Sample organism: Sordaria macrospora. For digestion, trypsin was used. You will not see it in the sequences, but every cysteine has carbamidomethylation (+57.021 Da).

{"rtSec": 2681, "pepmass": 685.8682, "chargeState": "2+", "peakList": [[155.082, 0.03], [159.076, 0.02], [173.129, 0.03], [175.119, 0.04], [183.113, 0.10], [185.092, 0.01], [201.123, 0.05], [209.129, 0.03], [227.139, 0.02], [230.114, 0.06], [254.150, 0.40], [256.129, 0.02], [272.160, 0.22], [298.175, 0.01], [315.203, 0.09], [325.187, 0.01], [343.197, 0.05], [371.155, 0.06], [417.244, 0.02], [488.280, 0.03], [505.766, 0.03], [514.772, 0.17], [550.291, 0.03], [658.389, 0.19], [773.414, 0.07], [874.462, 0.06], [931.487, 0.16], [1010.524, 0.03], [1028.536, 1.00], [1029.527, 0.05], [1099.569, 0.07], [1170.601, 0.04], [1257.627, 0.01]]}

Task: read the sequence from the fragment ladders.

The neutral mass calculated from the precursor m/z 685.8682 and charge 2+ is 1369.722 Da.

y fragments, read from the C-terminus, starting with one water and one proton (19.018):
y1 175.119: +156.101 = R
y3 417.244: +242.125 = perhaps E + L/I, or K + N (order unknown)
y4 488.280: +71.036 = A
y6 658.389: +170.109 = perhaps A + V, or G + L/I (order unknown)
y7 773.414: +115.025 = D
y8 874.462: +101.048 = T
y9 931.487: +57.025 = G
y10 1028.536: +97.049 = P
y11 1099.569: +71.033 = A
y12 1170.601: +71.032 = A
y13 1257.627: +87.026 = S
Gap from the last y ion to MH+: 113.10 = L/I

Stepping through the b ions from the N-terminus, beginning from a proton (1.007):
b2 201.123: +200.116 = perhaps L/I + S, or T + V (order unknown)
b3 272.160: +71.037 = A
b4 343.197: +71.037 = A

That gives LSAAPGTD<gap 170.109>A<gap 242.125>R; these steps do not settle the rest. Leu and Ile weigh the same, so both are written L.

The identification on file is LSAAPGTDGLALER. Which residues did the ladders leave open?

GL weighs 170.106, for the gap of 170.109.
LE weighs 242.127, for the gap of 242.125.
Whole peptide: calculated 1369.720 Da, measured 1369.722.

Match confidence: firm, 99%
Peaks accounted for: {"y10+": 1028.536, "b3-H2O+": 254.150, "b3+": 272.160, "y6+": 658.389, "y10++": 514.772, "y9+": 931.487, "b2-H2O+": 183.113, "a4+": 315.203, "y7+": 773.414, "y11+": 1099.569, "internal SAA": 230.114, "y8+": 874.462, "internal PGTD": 371.155, "b2+": 201.123, "b4+": 343.197, "y12+": 1170.601, "y1+": 175.119, "y4+": 488.280, "y10-H2O++": 505.766, "a2+": 173.129, "internal PG": 155.082, "y11++": 550.291, "y10-H2O+": 1010.524, "internal SA": 159.076, "internal PGT": 256.129, "y3+": 417.244, "b4-H2O+": 325.187, "y13+": 1257.627}